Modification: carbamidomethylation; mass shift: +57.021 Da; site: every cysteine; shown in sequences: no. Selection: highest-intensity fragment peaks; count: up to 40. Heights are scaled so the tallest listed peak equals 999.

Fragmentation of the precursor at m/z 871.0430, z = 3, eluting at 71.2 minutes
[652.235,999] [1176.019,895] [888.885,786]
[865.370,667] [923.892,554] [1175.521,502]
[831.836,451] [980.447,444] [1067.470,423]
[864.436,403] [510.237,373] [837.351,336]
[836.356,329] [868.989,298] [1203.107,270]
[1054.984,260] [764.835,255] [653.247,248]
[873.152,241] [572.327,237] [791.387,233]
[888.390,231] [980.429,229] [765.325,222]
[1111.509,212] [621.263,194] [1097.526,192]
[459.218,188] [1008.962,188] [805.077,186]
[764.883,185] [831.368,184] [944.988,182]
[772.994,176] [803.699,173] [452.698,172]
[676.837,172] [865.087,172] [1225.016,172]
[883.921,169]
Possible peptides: {"TCENFLALCASNYYN(deam)GCIFHR": "85%"}
Modifications: deamidation on N15
Molecular formula: C113H163N31O35S3
Monoisotopic mass: 2610.1090 Da
Mass error: -0.7 ppm
Bonds covered: 7 of 20
Measured neutral mass: 2610.107 Da
Order taken from the database: T1-C2, E3-F5, C9-Y13, Y14-C17, I18-R21
Labelled peaks:
- 572.327: y4
- 652.235: b5
- 765.325: b6
- 831.836: y13 2+
- 836.356: b7
- 865.370: precursor-NH3 3+
- 888.390: y14 2+
- 923.892: y15 2+
- 980.447: y16 2+
- 1067.470: y8
- 1175.521: y19 2+
- 1176.019: y19 2+ iso1

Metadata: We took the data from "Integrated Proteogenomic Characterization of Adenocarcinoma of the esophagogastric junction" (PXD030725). Source species: Homo sapiens. Conditions of this sample: material: esophagogastric junction tissue. The enzyme used for digestion was trypsin. The experiment used autoflex as its mass spectrometer.